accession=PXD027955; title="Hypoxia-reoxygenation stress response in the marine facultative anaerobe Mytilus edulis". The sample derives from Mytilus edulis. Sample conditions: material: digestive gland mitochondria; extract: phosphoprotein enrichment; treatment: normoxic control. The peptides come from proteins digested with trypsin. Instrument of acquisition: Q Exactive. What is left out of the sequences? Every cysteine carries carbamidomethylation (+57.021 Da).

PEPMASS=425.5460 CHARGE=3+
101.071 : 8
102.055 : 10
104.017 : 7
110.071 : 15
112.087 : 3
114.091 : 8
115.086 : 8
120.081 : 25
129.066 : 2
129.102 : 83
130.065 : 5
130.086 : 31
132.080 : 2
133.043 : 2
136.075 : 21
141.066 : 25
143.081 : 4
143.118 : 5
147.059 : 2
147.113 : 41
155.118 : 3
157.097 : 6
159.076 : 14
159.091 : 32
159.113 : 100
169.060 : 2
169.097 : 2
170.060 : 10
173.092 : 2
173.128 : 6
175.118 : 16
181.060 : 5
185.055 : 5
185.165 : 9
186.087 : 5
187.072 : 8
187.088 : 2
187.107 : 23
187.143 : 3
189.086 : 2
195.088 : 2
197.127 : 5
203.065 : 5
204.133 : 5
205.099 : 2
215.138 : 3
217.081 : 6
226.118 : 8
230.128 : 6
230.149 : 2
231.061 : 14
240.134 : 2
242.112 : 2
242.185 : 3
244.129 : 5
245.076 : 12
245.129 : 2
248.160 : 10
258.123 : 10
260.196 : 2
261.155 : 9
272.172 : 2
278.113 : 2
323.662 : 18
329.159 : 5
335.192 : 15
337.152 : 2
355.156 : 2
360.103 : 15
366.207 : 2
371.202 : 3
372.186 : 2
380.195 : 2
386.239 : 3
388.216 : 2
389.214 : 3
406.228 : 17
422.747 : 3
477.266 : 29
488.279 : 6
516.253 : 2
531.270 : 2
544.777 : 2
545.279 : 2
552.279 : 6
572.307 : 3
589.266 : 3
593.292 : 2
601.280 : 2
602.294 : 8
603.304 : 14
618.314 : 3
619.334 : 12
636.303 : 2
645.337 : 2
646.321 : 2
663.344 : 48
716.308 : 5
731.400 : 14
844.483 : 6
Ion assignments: 101.071 imm. Q; 102.055 imm. E; 129.102 y1-H2O+; 130.086 y1-NH3+; 147.113 y1+; 159.076 a2+; 169.060 b2-H2O+; 187.072 b2+; 244.129 y2-NH3+; 261.155 y2+; 366.207 y6++; 371.202 y3-H2O+; 372.186 y3-NH3+; 389.214 y3+; 422.747 y7++; 488.279 y4+; 544.777 y9++; 545.279 y9++ 13C; 593.292 y10-H2O++; 602.294 y10++; 603.304 y5+; 731.400 y6+; 844.483 y7+
Sequence: ADDELKDVQNK
Certainty: 99%
Next best: none close
PTMs: none
Explained intensity: 29%
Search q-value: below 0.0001
Observed mass: 1273.616 Da